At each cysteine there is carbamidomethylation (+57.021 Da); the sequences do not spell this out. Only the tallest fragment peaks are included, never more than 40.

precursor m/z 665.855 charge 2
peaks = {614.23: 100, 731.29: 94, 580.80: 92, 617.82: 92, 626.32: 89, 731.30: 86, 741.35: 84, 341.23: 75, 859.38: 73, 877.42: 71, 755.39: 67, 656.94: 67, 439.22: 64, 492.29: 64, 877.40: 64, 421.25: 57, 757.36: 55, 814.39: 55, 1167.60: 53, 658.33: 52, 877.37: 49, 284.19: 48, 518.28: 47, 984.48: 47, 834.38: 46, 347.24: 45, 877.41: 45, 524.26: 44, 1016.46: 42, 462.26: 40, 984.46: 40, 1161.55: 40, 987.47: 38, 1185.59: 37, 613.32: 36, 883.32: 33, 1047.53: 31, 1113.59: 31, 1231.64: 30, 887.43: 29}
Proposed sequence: VAIGIHDYDTVK, very high, 99%
Modified residues: none
Molecular formula: C60H95N15O19
Matched intensity: 20%
Cleavages seen: 6 of 11
Protein match: phenylalanine--tRNA ligase (NEF87_002479, A0ABY6HRR2)
Location: 138-149
Organism: Candidatus Lokiarchaeum
Order taken from the database: G4-I5, H6-Y8, T10-K12
Explained peaks:
| m/z | ion |
|---|---|
| 462.26 | y4 |
| 877.41 | y7 |
| 1047.53 | y9 |
| 524.26 | y9++ |
| 580.80 | y10++ |
| 1231.64 | y11 |
| 284.19 | b3 |
| 984.48 | b9 |
| 859.38 | y7-H2O |

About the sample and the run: The sample is from Candidatus Lokiarchaeum ossiferum. Conditions of this sample: material: formaldehyde-crosslinked cell lysate; treatment: IgG beads (control); extract: immunoprecipitation, on-bead digest. Digestion of the proteins employed trypsin. The data come from timsTOF HT.